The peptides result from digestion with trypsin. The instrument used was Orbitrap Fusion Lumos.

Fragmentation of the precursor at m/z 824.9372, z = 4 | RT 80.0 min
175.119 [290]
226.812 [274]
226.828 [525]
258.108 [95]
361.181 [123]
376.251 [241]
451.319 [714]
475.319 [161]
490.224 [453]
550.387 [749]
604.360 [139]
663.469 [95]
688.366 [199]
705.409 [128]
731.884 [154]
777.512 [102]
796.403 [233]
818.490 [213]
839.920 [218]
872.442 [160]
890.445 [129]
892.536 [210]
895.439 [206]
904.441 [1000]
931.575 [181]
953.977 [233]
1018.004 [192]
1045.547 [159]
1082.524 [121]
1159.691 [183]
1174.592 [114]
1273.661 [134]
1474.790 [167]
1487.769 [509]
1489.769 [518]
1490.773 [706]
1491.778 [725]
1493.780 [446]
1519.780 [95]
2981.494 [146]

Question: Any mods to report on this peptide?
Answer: Yes - a TMTpro tag on the N-terminus, oxidation on M7 and a TMTpro tag on K23.

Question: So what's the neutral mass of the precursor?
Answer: Neutral mass: 3295.720 Da; formula: (m/z − 1.00728) × 4.

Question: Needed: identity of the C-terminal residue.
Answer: That is lysine (K).

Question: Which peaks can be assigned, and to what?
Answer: y1+ +K[+304.2071] = 451.319, y2+ +V = 550.387, y3+ +L = 663.469, y4+ +N = 777.512, y5+ +D = 892.536, b9++ = 688.366, b10++ +S = 731.884, b11++ +E = 796.403, b12++ +S = 839.920, b13++ +E = 904.441, b14++ +V = 953.977, b15++ +Q = 1018.004, b16++ +E = 1082.524, b13-H2O++ = 895.439

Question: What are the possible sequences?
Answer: [+304.2071]-TNREPVM[+15.9949]NLSESEVQEQLDNLVK[+304.2071] (0.99)
Likely interfering peptide: [+304.2071]-AVETLILDEADR [z=2] - y1+ = 175.119, y3+ = 361.181, b2+ = 475.319, y4+ = 490.224, b3+ = 604.360, b4+ = 705.409, b5+ = 818.490, b6+ = 931.575, y9+ = 1045.547, b8+ = 1159.691, y10+ = 1174.592, y11+ = 1273.661, b11+ = 1474.790